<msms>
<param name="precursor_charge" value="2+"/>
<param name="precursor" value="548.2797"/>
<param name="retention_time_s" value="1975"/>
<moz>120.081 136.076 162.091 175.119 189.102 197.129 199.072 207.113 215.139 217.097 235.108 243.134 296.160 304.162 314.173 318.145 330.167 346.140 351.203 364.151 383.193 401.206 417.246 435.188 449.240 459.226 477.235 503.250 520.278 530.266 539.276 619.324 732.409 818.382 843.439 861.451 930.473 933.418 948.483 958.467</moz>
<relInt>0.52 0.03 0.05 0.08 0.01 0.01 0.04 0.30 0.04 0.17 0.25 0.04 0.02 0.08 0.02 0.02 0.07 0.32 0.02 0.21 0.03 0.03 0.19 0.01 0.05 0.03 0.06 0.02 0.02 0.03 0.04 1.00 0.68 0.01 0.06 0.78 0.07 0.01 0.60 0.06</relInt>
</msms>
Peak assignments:
m/z 120.081: imm(F)
m/z 175.119: y1
m/z 207.113: a2
m/z 215.139: internal-EL-CO
m/z 217.097: b2-H2O
m/z 235.108: b2
m/z 243.134: internal-EL
m/z 296.160: internal-ELA-H2O
m/z 304.162: y2
m/z 314.173: internal-ELA
m/z 330.167: internal-SEL
m/z 346.140: b3-H2O
m/z 364.151: b3
m/z 401.206: internal-SELA
m/z 417.246: y3
m/z 449.240: a4
m/z 459.226: b4-H2O
m/z 477.235: b4
m/z 530.266: b5-H2O
m/z 539.276: precursor-H2O++
m/z 619.324: y5
m/z 732.409: y6
m/z 843.439: y7-H2O
m/z 861.451: y7
m/z 930.473: y8-H2O
m/z 948.483: y8
Candidate sequences: {"FSELAMLER": "99%"}
Modified residues: none
Chemical formula: C48H78N12O15S
Matched intensity: 94%
Cleavages seen: 7 of 8
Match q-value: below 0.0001
Protein: Aminopeptidase (pepN, A0A0D8FXE1)
Neutral mass: 1094.545 Da

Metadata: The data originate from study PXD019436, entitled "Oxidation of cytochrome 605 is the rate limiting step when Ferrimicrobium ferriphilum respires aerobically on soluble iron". The sample analysed here came from Ferrimicrobium acidiphilum DSM 19497. Sample conditions: strain: DSM 19497; material: cells. Protein cleavage by trypsin. For these measurements the instrument was Orbitrap Fusion and fragmentation was done by HCD.